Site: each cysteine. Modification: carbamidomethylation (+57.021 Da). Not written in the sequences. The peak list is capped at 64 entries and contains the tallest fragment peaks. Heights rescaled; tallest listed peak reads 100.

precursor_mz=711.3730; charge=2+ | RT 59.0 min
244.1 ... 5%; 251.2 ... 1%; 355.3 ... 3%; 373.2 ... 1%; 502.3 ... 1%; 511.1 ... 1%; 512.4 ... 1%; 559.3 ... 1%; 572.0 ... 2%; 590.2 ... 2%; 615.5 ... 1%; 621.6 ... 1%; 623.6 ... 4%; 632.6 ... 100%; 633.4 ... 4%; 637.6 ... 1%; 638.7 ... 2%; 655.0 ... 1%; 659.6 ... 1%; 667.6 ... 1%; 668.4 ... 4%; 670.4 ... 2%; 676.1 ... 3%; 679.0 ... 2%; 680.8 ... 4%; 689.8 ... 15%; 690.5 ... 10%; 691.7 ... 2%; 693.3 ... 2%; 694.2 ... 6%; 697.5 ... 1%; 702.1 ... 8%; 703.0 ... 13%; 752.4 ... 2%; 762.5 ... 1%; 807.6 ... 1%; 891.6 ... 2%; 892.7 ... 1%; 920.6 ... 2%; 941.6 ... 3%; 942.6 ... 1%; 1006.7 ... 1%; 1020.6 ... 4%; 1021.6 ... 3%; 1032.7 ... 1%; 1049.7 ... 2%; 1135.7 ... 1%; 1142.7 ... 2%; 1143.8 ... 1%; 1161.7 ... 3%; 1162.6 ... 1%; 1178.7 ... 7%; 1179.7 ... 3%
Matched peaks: 632.6 [y(10)^2] | 920.6 [b(7)] | 1178.7 [b(9)] | 355.3 [y(3)-H2O] | 623.6 [y(10)-H2O^2] | 1161.7 [b(9)-NH3] | 1162.6 [b(9)-NH3 iso1] | 1179.7 [b(9) iso1]
Sequence: [Carbamyl]-DIRIEHIEEPK
Confidence: moderate

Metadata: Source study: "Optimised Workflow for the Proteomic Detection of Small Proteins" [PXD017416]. Sample species: Bacillus subtilis subsp. subtilis str. 168. Sample details: strain: 168 trp+; material: cells; extract: Lys-C digest; method: LTQ Orbitrap Elite, CID. For these spectra the fragmentation method was CID. Low-resolution MS/MS; allow 0.5 m/z on fragment masses.